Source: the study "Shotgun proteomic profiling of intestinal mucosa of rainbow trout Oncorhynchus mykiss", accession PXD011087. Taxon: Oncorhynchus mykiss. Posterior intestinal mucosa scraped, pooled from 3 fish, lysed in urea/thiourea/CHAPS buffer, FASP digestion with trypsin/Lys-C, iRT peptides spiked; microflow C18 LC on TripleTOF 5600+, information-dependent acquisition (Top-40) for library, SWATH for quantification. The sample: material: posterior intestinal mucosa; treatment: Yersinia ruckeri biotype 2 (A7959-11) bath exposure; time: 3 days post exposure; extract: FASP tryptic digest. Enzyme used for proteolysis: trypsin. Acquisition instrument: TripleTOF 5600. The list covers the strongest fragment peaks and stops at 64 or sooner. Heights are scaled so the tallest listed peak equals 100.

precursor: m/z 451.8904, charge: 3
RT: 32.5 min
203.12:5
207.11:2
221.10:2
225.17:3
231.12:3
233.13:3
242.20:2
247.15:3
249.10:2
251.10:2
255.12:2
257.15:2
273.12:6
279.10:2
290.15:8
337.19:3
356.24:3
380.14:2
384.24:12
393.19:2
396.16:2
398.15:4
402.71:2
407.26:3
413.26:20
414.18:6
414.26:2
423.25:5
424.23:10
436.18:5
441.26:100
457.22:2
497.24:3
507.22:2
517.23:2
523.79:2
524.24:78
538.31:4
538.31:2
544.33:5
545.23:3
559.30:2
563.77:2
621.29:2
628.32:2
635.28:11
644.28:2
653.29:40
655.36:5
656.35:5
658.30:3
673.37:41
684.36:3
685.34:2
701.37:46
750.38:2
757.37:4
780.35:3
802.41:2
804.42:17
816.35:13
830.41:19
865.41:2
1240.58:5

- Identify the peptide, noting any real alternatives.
  #1 RINGPYEAYDR (0.99)

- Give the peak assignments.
  y_2 (290.15), y_4 (524.24), y_5 (653.29), y_6 (816.35), b_3 (384.24), b_4 (441.26), b_5 (538.31), b_6 (701.37), b_7 (830.41), y_2-NH3 (273.12), y_3-NH3 (436.18), y_4-NH3 (507.22), y_5-H2O (635.28), b_4-H2O (423.25), b_4-NH3 (424.23), a_3 (356.24), a_4 (413.26)

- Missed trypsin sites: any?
  Number missed: 1, directly after R1.